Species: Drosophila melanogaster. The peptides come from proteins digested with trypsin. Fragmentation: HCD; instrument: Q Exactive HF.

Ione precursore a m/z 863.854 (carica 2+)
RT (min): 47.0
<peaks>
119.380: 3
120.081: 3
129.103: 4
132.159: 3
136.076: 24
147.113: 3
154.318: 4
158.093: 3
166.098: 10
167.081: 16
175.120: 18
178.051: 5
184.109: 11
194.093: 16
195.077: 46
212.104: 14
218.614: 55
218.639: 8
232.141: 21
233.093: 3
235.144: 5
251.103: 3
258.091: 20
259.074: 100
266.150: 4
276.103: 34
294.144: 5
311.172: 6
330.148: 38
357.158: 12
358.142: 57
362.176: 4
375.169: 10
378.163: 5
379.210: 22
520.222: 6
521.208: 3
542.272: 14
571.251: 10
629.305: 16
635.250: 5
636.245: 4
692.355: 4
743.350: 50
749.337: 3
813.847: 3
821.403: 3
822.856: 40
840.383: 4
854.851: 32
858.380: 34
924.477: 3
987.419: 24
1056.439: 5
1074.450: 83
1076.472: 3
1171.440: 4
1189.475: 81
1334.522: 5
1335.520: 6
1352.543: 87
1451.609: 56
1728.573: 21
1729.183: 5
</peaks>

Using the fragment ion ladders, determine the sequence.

The precursor's neutral mass is 1725.693 Da, given m/z 863.854 and charge 2+.

Start at 19.018 (water plus a proton) and follow the y series from the C-terminus:
y1 175.120: +156.102 = R
y2 232.141: +57.021 = G
y3 379.210: +147.069 = F
y4 542.272: +163.062 = Y
y5 629.305: +87.033 = S
y6 743.350: +114.045 = N
y7 858.380: +115.030 = D
y8 987.419: +129.039 = E
y9 1074.450: +87.031 = S
y10 1189.475: +115.025 = D
y11 1352.543: +163.068 = Y
y12 1451.609: +99.066 = V
Delta (MH+ - last y): 275.09 = perhaps M(+15.99) + Q (order unknown)

b ladder as read from the N-terminus, with a proton (1.007) as the base:
b2 276.103: +275.096 = perhaps M(+15.99) + Q (order unknown)
b3 375.169: +99.066 = V

Result: <gap 275.096>VYDSEDNSYFGR, incomplete where a mass is shown.

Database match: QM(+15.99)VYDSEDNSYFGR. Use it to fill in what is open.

275.096 = QM(+15.99) (calculated 275.094)
Whole peptide: calculated 1725.694 Da, measured 1725.693.

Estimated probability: 99%
Fragment assignments: b2-NH3 (259.074) | y11 (1352.543) | y9 (1074.450) | y10 (1189.475) | b3-NH3 (358.142) | y12 (1451.609) | y6 (743.350) | y7 (858.380) | b2 (276.103) | prec-H2O++ (854.851) | y8 (987.419) | Y immonium (136.076) | y3 (379.210) | y2 (232.141) | b2-H2O (258.091) | y1 (175.120) | y5 (629.305) | b2-CH4SO (212.104) | y4 (542.272) | b3-H2O (357.158) | b3 (375.169) | b3-CH4SO (311.172) | y11-NH3 (1335.520) | b4-H2O (520.222) | y11-H2O (1334.522) | b5-H2O (635.250) | y9-H2O (1056.439) | y1-NH3 (158.093) | internal SY-H2O (233.093) | b4-NH3 (521.208) | internal SY (251.103) | F immonium (120.081)